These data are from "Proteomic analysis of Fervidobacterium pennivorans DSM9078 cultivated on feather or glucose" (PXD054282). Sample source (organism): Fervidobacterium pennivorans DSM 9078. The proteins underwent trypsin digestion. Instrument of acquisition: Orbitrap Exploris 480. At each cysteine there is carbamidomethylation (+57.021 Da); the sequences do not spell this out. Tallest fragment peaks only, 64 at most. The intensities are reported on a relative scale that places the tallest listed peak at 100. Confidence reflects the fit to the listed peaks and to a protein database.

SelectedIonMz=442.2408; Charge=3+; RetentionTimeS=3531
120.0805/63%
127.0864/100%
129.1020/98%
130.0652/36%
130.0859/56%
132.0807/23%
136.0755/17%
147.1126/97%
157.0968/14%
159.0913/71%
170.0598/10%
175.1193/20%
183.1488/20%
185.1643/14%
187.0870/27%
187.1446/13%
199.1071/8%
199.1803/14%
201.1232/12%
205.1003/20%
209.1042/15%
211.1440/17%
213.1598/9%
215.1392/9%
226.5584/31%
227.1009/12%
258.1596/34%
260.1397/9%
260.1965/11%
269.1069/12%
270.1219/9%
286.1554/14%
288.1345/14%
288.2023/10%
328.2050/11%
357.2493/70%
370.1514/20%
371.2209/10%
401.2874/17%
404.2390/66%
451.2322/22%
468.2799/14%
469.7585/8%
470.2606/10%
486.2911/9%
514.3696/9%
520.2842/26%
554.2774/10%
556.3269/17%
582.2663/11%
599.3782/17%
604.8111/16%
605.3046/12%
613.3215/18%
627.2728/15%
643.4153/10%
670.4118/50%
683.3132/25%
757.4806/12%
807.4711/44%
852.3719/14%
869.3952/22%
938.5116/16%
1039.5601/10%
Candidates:
1. VWTMHAIEPLK: 0.99
Modified residues: none; Calculated mass: 1323.7009 Da; Precursor error: -0.3 ppm; Intensity explained: 58%; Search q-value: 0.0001; Protein match: Small ribosomal subunit protein uS9 (rpsI, H9U9R5); Protein's organism: Fervidobacterium pennivorans; Neutral mass: 1323.701 Da; Residues whose order the peaks leave open: none
Identified fragments:
147.1126	y1+
260.1965	y2+
357.2493	y3+
486.2911	y4+
599.3782	y5+
670.4118	y6+
807.4711	y7+
404.2390	y7++
938.5116	y8+
469.7585	y8++
1039.5601	y9+
520.2842	y9++
613.3215	y10++
286.1554	b2+
129.1020	y1-H2O+
130.0859	y1-NH3+
468.2799	y4-H2O+
604.8111	y10-NH3++
258.1596	a2+
183.1488	PL-CO internal
199.1071	EP-CO internal
209.1042	HA internal
211.1440	PL internal
227.1009	EP internal
260.1397	WT-CO internal
269.1069	MH internal
270.1219	WT-H2O internal
288.1345	WT internal
370.1514	TMH internal
451.2322	HAIE internal
159.0913	immonium W